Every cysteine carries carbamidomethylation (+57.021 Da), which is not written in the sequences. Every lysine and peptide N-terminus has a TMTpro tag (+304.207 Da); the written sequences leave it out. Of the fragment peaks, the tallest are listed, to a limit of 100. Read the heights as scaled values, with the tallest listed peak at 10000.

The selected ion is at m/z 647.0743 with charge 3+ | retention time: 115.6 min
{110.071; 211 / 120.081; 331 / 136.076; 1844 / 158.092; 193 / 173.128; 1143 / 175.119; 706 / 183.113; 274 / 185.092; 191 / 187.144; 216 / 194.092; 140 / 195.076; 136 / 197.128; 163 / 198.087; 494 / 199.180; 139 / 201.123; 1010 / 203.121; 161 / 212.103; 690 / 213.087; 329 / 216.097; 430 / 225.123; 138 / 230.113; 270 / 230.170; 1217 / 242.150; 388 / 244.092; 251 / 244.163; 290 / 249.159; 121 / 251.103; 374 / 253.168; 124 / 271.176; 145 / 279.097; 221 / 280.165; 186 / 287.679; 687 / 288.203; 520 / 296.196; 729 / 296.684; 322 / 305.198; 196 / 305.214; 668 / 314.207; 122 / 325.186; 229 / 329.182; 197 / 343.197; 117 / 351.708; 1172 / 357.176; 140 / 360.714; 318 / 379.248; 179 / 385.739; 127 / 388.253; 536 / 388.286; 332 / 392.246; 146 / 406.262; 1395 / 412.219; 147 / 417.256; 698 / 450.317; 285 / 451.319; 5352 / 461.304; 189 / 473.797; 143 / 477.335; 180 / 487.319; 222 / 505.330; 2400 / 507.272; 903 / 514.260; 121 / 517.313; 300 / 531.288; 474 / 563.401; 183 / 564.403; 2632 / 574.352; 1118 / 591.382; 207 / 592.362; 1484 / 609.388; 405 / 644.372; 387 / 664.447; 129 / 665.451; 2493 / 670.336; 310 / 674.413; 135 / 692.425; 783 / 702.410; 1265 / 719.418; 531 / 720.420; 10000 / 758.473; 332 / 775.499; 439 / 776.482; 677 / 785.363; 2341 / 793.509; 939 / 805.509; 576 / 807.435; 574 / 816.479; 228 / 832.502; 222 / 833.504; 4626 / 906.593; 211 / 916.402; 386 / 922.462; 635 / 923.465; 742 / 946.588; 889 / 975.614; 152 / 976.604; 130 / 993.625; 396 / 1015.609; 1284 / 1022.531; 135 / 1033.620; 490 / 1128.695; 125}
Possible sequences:
1) TVSQIISLQTLK (99%)
PTMs: only the fixed ones; Formula: C75[13C]14H157N17[15N]4O25; Precursor mass error: +0.0 ppm; Share of listed intensity explained: 68%; Cleavages seen: 11 of 11; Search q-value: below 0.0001; Source protein: Ribosomal L1 domain-containing protein 1 (RSL1D1, O76021); Protein positions: 125-136; Taxon: Homo sapiens; Stretches of unproven order: none
Assignments: 173.128 [int(IS-CO)]; 183.113 [int(IS-H2O)]; 198.087 [int(SQ-H2O)]; 201.123 [int(IS)]; 212.103 [int(QT-H2O)]; 216.097 [int(SQ)]; 230.113 [int(QT)]; 242.150 [int(QI)]; 296.196 [int(IIS-H2O)]; 305.214 [tag ion]; 314.207 [int(IIS)]; 325.186 [int(LQT-H2O)]; 329.182 [int(SQI)]; 343.197 [int(LQT)]; 388.253 [y4-H2O(2+)]; 406.262 [b1]; 451.319 [y1]; 477.335 [a2]; 487.319 [b2-H2O]; 505.330 [b2]; 564.403 [y2]; 574.352 [b3-H2O]; 592.362 [b3]; 665.451 [y3]; 692.425 [a4]; 702.410 [b4-H2O]; 720.420 [b4]; 758.473 [y11-H2O(2+)]; 775.499 [y4-H2O]; 776.482 [y4-NH3]; 793.509 [y4]; 805.509 [a5]; 816.479 [b5-NH3]; 833.504 [b5]; 906.593 [y5]; 946.588 [b6]; 975.614 [y6-H2O]; 976.604 [y6-NH3]; 993.625 [y6]; 1015.609 [b7-H2O]; 1033.620 [b7]; 1128.695 [b8-H2O]
Another precursor seems to contribute: SDYDMVDYLNELR/3 at m/z 646.31, with 175.119 [y1]; 288.203 [y2]; 507.272 [b2]; 531.288 [y4]; 644.372 [y5]; 670.336 [b3]; 785.363 [b4]; 807.435 [y6]; 916.402 [b5]; 922.462 [y7]

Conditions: The material is from Homo sapiens. Peptides were generated by digestion with trypsin. Acquisition: HCD on Orbitrap Exploris 480.